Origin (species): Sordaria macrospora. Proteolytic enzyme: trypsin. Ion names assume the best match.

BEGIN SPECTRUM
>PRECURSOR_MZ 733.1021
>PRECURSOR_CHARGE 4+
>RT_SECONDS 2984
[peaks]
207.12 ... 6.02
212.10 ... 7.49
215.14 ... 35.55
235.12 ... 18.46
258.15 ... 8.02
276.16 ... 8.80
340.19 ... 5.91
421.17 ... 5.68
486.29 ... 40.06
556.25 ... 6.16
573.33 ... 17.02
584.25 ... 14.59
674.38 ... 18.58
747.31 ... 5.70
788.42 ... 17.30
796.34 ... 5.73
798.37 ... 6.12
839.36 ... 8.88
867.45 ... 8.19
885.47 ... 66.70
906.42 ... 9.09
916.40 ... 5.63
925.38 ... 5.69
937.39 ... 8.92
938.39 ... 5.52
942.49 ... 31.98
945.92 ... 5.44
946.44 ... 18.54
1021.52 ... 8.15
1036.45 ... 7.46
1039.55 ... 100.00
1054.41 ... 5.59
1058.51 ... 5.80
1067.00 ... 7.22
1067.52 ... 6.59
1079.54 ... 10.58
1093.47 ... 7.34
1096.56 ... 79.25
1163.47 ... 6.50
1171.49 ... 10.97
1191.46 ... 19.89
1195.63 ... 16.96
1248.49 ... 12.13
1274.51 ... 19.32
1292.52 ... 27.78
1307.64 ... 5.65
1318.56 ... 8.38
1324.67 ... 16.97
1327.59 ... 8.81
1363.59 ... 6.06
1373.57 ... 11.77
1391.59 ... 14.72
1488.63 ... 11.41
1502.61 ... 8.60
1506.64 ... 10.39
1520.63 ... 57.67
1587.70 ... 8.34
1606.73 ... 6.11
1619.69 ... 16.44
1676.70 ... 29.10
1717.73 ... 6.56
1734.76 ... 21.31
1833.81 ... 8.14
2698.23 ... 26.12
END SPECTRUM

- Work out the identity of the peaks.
  276.16 (y2), 486.29 (y4), 573.33 (y5), 674.38 (y6), 788.42 (y7), 885.47 (y8), 942.49 (y9), 1039.55 (y10), 1096.56 (y11), 1195.63 (y12), 1324.67 (y13), 215.14 (b2), 798.37 (b7), 1506.64 (b13), 1734.76 (b15), 1833.81 (b16), 945.92 (b17++), 258.15 (y2-H2O), 867.45 (y8-H2O), 1021.52 (y10-H2O), 1079.54 (y11-NH3), 1307.64 (y13-NH3), 2698.23 (y25-NH3), 1488.63 (b13-H2O), 1587.70 (b14-H2O), 207.12 (int. PH-CO), 212.10 (int. PN), 235.12 (int. PH), 340.19 (int. PLE)

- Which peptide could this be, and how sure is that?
  TISDFPHPDEEHTVEVGPGPNTSPLEK 0.99